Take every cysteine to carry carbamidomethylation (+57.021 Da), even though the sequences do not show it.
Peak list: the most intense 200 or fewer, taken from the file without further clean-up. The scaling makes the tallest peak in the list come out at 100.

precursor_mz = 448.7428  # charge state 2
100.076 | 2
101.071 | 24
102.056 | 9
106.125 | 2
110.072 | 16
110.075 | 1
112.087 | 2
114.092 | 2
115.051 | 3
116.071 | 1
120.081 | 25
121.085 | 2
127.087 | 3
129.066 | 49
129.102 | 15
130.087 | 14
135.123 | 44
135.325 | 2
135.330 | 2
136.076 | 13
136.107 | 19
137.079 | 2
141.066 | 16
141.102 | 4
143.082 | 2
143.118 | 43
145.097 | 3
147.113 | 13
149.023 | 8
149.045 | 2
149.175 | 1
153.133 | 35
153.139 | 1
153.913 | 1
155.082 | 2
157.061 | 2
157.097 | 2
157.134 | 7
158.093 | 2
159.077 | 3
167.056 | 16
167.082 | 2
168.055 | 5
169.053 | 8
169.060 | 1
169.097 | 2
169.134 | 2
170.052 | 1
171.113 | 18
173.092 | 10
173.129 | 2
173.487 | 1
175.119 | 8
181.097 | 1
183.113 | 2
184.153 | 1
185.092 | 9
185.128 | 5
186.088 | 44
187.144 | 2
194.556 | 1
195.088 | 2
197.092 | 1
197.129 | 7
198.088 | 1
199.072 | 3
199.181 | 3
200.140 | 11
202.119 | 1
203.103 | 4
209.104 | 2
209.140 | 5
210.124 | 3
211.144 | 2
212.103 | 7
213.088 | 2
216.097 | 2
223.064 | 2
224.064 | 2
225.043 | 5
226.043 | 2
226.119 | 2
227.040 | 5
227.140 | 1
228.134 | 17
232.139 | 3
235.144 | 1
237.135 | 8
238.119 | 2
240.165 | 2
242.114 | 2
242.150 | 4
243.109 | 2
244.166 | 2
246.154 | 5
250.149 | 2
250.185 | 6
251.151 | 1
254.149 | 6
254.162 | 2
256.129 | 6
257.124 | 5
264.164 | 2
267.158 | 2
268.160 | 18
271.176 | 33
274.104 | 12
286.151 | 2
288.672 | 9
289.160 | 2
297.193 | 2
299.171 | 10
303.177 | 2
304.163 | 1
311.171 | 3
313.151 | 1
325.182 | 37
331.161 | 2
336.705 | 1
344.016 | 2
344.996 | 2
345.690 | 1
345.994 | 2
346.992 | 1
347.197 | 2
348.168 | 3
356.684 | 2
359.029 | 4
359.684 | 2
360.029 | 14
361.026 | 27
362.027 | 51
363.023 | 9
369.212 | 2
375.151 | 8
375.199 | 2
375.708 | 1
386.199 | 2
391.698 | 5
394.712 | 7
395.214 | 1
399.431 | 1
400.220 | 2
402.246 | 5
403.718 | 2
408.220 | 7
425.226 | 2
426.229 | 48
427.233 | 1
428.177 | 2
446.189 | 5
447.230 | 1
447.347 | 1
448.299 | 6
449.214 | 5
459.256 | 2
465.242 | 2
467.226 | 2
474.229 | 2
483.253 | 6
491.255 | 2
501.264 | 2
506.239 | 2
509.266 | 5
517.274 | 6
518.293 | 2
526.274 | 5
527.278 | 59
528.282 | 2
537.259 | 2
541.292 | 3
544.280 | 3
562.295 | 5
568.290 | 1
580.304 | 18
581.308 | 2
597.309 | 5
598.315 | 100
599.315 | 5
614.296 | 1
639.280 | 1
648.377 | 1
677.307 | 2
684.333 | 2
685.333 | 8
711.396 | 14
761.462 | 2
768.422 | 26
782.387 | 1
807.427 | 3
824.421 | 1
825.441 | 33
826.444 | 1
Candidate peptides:
  AGGLATTGDK(+6) (99%)
PTMs: a heavy SILAC label on K10; Chemical formula: C30[13C]6H63N11O15; Theoretical neutral mass: 895.4706 Da; Share of listed intensity explained: 58%; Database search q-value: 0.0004; Measured neutral mass: 895.471 Da
Assignments: 101.07 a2, 115.05 internal GG, 129.07 b2, 135.12 y1-H2O, 136.11 y1-NH3, 141.07 internal TG-H2O, 143.12 internal GL-CO, 145.10 internal AT-CO, 153.13 y1, 155.08 internal AT-H2O, 157.13 internal LA-CO, 158.09 a3, 159.08 internal TG, 171.11 internal GL, 173.09 internal AT, 185.09 internal TT-H2O, 185.13 internal LA, 186.09 b3, 203.10 internal TT, 228.13 internal GGL, 242.15 internal GLA, 250.15 y2-H2O, 268.16 y2, 271.18 a4, 274.10 internal TGD, 299.17 b4, 325.18 y3, 331.16 internal ATTG, 347.20 y7-H2O++, 375.15 internal TTGD, 375.71 y8-H2O++, 408.22 y4-H2O, 426.23 y4, 427.23 y4 isotope, 509.27 y5-H2O, 527.28 y5, 528.28 y5 isotope, 580.30 y6-H2O, 581.31 y6-H2O isotope, 598.32 y6, 599.32 y6 isotope, 711.40 y7, 768.42 y8, 807.43 y9-H2O, 825.44 y9, 826.44 y9 isotope

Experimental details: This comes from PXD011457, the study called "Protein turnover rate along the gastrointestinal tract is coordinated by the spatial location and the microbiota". Biological source: Mus musculus. Sample details: treatment: germ-free. Proteolytic enzyme: trypsin. The fragmentation method was HCD.